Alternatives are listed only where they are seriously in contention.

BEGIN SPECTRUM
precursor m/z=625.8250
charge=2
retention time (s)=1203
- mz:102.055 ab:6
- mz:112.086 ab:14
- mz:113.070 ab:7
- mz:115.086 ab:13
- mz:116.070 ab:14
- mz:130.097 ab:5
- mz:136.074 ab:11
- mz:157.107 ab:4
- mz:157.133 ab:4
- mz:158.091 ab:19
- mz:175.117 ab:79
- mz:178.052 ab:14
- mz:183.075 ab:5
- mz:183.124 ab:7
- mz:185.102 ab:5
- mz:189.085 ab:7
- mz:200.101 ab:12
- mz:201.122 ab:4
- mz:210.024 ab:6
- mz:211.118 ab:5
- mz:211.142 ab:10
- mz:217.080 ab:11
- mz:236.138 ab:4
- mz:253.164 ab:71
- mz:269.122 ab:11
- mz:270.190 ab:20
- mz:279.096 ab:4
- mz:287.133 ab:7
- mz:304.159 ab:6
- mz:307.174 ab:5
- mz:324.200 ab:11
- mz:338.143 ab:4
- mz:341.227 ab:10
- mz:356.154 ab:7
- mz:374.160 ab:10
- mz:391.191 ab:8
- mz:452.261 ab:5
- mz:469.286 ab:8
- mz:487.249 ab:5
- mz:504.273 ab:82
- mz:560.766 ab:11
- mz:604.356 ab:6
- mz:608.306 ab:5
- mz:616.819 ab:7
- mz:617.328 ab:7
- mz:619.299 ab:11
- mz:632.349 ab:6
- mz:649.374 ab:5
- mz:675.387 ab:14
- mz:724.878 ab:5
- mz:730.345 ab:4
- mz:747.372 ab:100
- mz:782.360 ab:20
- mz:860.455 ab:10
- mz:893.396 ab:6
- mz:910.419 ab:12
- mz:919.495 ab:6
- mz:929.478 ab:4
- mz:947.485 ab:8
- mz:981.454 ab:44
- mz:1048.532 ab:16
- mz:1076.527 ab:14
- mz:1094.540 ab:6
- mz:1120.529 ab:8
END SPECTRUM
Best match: LRAQYDLSER
Probability correct: 99%
Other contenders: none
Mods: none
Elemental formula: C53H87N17O18
Calculated monoisotopic mass: 1249.6415 Da
Mass error: -4.8 ppm
Explained intensity: 81%
Taxon: Streptomyces coelicolor
Observed mass: 1249.635 Da
Order not fixed by the main ion series: L1-R2
Annotated peaks: y1 = 175.117; y2 = 304.159; y3 = 391.191; y4 = 504.273; y5 = 619.299; y6 = 782.360; y7 = 910.419; y8 = 981.454; b2 = 270.190; b3 = 341.227; b4 = 469.286; b5 = 632.349; b6 = 747.372; b7 = 860.455; b8 = 947.485; b9 = 1076.527; y1-H2O = 157.107; y1-NH3 = 158.091; y2-NH3 = 287.133; y3-NH3 = 374.160; y4-NH3 = 487.249; y7-NH3 = 893.396; y9-NH3 = 1120.529; y9-NH3 2+ = 560.766; b2-NH3 = 253.164; b3-NH3 = 324.200; b4-NH3 = 452.261; b6-NH3 = 730.345; b8-H2O = 929.478; a5 = 604.356; a8 = 919.495; a9 = 1048.532; p-H2O 2+ = 616.819; int. SE-CO = 189.085; int. AQ = 200.101; int. LS = 201.122; int. SE = 217.080; int. YD = 279.096; imm E = 102.055; imm R-NH3 = 112.086; imm Y = 136.074

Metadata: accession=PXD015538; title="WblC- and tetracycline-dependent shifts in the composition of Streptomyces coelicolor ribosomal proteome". Sample origin: Streptomyces coelicolor A3(2). The sample: strain: A3(2); material: 70S ribosome fraction; genotype: wild type; treatment: untreated. The sample was digested using trypsin. The measurements used Q Exactive as the mass spectrometer and HCD for fragmentation.